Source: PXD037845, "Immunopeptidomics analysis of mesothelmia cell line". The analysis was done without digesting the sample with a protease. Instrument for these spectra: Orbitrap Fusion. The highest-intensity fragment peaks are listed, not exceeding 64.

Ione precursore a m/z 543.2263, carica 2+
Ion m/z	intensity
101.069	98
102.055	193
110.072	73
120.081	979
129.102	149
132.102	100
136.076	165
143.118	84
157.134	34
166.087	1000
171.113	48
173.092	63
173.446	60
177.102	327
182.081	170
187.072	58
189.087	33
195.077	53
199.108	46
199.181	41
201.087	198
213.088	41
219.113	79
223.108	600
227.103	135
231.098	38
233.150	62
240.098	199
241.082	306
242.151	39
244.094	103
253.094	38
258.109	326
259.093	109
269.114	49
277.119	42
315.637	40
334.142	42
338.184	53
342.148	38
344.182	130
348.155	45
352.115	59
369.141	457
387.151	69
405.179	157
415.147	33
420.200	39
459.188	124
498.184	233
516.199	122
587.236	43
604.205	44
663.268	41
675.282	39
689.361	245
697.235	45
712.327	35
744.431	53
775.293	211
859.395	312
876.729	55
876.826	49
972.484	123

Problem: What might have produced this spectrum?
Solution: EEQEFAEGF
Certainty: 0.99

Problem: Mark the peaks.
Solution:
y1 166.087
y2 223.108
b2 259.093
b3 387.151
b4 516.199
b5 663.268
y3-H2O 334.142
y4-H2O 405.179
b2-H2O 241.082
b3-H2O 369.141
b4-H2O 498.184
a1 102.055
a2 231.098
internal AE-CO 173.092
internal EG 187.072
internal AE 201.087
internal FA 219.113
internal EQ-H2O 240.098
internal EQ 258.109
internal EF 277.119
internal EFA 348.155
Imm-F 120.081

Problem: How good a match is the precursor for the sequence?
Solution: Error +2.9 ppm vs. calculated m/z 543.2247.

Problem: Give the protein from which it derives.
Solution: Transcription factor JunD (JUND, P17535), residues 132 to 140.

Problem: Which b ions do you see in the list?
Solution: b2, b3, b4 and b5.

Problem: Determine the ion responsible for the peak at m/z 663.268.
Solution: Peak m/z 663.268 -> b5: the first 5 residues (EEQEF), charge 1+.